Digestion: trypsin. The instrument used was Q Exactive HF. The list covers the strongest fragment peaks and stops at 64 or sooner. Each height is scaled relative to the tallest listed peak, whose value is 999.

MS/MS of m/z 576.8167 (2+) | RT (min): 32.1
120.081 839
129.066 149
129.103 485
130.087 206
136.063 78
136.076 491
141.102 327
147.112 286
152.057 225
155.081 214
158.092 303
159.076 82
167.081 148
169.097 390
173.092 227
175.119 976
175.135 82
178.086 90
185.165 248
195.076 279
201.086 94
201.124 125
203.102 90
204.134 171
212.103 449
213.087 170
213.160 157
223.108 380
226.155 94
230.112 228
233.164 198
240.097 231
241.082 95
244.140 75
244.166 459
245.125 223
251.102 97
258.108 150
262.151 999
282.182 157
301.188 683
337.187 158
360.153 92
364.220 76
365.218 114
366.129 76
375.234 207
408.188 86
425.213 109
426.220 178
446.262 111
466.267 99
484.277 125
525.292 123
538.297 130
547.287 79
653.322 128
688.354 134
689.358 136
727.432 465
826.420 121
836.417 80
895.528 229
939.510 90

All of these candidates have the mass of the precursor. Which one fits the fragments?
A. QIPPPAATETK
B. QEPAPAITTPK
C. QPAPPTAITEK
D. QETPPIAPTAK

Answer: B (QEPAPAITTPK).

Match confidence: 99%
Assigned peaks: 129.103 [y1-H2O]; 130.087 [y1-NH3]; 147.112 [y1]; 226.155 [y2-H2O]; 230.112 [a2]; 240.097 [b2-H2O]; 241.082 [b2-NH3]; 244.166 [y2]; 258.108 [b2]; 364.220 [y7^2]; 408.188 [b4-H2O]; 446.262 [y4]; 689.358 [b7-H2O]; 727.432 [y7]; 895.528 [y9]